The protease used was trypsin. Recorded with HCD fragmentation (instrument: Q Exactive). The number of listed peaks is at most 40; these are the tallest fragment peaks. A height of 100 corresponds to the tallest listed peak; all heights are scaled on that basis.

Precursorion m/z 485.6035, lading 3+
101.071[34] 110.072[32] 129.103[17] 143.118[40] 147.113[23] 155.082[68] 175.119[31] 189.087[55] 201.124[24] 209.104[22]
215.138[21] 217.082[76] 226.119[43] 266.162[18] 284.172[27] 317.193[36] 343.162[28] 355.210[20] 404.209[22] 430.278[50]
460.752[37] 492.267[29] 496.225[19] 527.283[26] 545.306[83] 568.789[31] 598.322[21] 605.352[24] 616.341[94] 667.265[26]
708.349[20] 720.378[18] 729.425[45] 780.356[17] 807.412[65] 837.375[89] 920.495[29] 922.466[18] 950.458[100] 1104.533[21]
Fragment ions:
175.119 y1
317.193 y3
430.278 y4
545.306 y5
616.341 y6
729.425 y7
343.162 b3
527.283 b5
598.322 b6
101.071 imm Q
Proposed sequence: VDQLAAQLADLAAR
Certainty: 0.99
Other candidates: -
PTMs: none
Formula: C62H107N19O21
Monoisotopic mass: 1453.7889 Da
Cleavages seen: 9 of 13
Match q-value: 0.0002